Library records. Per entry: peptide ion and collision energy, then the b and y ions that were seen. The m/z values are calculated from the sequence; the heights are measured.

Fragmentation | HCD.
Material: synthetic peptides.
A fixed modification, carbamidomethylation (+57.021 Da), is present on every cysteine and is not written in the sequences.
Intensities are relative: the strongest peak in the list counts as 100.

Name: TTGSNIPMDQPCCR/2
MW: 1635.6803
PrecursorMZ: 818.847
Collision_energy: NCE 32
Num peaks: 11
175.1190 4 y1
203.1026 3 b2
461.1991 4 b5
532.2095 5 y8^2
574.2831 9 b6
592.2330 14 y4
720.2916 19 y5
835.3185 3 y6
966.3590 2 y7
1063.4117 100 y8
1176.4958 6 y9

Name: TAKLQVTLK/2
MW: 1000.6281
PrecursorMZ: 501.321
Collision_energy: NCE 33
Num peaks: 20
147.1128 60 y1
173.0921 21 b2
260.1969 26 y2
271.6685 2 b5^2
301.1870 9 b3
321.2027 1 b6^2
361.2445 25 y3
371.7265 5 b7^2
414.2711 21 b4
415.2789 76 y7^2
450.7975 27 y8^2
460.3130 15 y4
542.3297 11 b5
588.3715 41 y5
641.3981 11 b6
701.4556 100 y6
742.4457 10 b7
829.5505 50 y7
855.5298 3 b8
900.5877 6 y8

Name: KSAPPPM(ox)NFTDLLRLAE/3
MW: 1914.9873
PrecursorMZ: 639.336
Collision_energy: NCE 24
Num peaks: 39
148.0604 52 y1
216.1343 4 b2
219.0975 19 y2
241.1421 3 b5^2
287.1714 38 b3
289.6685 12 b6^2
332.1816 7 y3
357.7291 5 y6^2
363.1862 22 b7^2
384.2242 17 b4
415.2425 2 y7^2
420.2076 24 b8^2
465.7664 8 y8^2
481.2769 15 b5
488.2827 30 y4
493.7419 100 b9^2
539.3006 5 y9^2
544.2657 42 b10^2
596.3220 5 y10^2
601.3668 42 y5
601.7792 23 b11^2
658.3212 22 b12^2
714.4509 23 y6
714.8632 12 b13^2
718.3661 13 y12^2
725.3651 16 b7
766.8925 21 y13^2
792.9138 32 b14^2
815.4189 48 y14^2
829.4778 70 y7
839.4080 19 b8
849.4558 40 b15^2
850.9374 2 y15^2
884.9744 54 b16^2
930.5255 97 y8
986.4764 6 b9
1077.5939 7 y9
1191.6368 10 y10
1202.5510 4 b11